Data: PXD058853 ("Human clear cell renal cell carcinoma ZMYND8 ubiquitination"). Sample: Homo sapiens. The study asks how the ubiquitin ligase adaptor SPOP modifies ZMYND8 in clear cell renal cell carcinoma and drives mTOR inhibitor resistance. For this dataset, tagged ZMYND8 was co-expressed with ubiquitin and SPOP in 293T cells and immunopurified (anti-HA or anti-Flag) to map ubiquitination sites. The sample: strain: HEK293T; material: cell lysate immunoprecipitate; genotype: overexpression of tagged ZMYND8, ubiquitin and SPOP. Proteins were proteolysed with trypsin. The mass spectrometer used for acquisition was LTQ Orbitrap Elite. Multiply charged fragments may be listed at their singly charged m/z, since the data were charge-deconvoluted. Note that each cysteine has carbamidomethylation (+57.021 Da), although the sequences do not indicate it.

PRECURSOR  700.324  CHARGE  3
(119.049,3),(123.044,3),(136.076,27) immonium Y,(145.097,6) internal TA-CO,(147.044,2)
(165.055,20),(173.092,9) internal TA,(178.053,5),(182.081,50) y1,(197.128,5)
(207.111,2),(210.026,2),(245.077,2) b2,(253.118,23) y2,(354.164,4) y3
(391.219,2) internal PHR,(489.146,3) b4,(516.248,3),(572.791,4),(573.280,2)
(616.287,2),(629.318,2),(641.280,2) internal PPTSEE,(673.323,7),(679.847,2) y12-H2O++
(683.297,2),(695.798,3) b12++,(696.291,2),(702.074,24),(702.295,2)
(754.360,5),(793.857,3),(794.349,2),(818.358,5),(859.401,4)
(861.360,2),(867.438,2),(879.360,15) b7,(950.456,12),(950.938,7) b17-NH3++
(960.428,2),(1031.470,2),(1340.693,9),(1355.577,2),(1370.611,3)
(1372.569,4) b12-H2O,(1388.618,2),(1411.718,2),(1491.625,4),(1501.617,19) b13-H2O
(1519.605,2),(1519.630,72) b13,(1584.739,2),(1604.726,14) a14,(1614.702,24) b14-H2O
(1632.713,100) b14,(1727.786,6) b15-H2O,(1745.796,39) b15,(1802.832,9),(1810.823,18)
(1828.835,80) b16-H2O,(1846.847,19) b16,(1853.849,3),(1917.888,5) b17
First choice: EDEDPHRPPTSEELLTAY
Probability correct: 0.99
Formula: C90H135N23O35
Monoisotopic mass: 2097.9491 Da
Bond coverage: 9 of 17
Source protein: Large subunit GTPase 1 homolog (LSG1, Q9H089)
Position in protein: 496-513
Taxon: Homo sapiens